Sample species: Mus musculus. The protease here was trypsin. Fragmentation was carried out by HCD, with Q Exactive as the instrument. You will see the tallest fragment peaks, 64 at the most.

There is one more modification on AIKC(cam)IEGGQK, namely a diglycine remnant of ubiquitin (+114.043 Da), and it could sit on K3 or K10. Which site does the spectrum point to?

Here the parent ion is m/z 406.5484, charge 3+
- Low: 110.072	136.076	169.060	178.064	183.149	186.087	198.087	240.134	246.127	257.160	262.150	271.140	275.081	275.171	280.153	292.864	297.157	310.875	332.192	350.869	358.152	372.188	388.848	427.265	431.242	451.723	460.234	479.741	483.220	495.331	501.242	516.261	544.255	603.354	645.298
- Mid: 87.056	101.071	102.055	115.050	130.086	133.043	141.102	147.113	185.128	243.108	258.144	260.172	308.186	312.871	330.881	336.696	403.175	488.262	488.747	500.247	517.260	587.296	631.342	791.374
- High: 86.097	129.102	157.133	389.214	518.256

The ion evidence from y1 at 147.113, y5 at 518.256 and y6 at 631.342 matches a modified K3 and not a modification on K10. Modification site K3, peptide AIK(gg)C(cam)IEGGQK.

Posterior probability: 99%
Fragment matches: 147.113 [y1], 275.171 [y2], 332.192 [y3], 389.214 [y4], 518.256 [y5], 631.342 [y6], 791.374 [y7], 517.260 [y8 2+], 185.128 [b2], 427.265 [b3], 587.296 [b4], 129.102 [y1-H2O], 130.086 [y1-NH3], 257.160 [y2-H2O], 258.144 [y2-NH3], 372.188 [y4-NH3], 500.247 [y5-H2O], 157.133 [a2], 87.056 [int(GG-CO)], 115.050 [int(GG)], 186.087 [int(GQ)], 243.108 [int(GGQ)], 403.175 [int(K(gg)C(cam))], 516.261 [int(IK(gg)C(cam))], 645.298 [int(K(gg)C(cam)IE)], 86.097 [imm(L/I)], 101.071 [imm(Q)], 102.055 [imm(E)], 133.043 [imm(C(cam))]